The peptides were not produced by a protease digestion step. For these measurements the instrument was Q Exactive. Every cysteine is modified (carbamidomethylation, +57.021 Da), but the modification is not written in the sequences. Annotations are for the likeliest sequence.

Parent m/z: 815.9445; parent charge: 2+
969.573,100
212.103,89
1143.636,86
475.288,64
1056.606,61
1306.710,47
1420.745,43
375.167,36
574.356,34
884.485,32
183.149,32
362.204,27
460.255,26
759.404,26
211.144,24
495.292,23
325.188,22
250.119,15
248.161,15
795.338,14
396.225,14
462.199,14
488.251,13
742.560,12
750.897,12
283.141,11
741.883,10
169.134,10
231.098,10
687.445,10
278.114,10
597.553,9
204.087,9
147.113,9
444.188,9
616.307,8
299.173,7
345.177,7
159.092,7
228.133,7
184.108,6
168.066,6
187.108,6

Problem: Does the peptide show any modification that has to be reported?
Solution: No, nothing to report.

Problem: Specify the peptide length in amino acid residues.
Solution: Peptide length = 15 residues.

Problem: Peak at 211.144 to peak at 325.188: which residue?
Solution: Difference 114.044, in line with asparagine (N) (residue mass 114.043).

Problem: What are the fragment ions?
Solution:
147.113: y1
248.161: y2
362.204: y3
475.288: y4
574.356: y5
687.445: y6
969.573: y9
1056.606: y10
1143.636: y11
1306.710: y12
1420.745: y13
759.404: y14(2+)
211.144: b2
325.188: b3
488.251: b4
345.177: y3-NH3
183.149: a2
460.255: a4
184.108: int(PN-CO)
212.103: int(PN)
228.133: int(LN)
250.119: int(NY-CO)
278.114: int(NY)
283.141: int(PNA)
299.173: int(NAL)
375.167: int(PNY)
396.225: int(PNAL)
462.199: int(PNYS)
495.292: int(PNALV)

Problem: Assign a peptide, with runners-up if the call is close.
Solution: LPNYSSPNALVLNTK - confident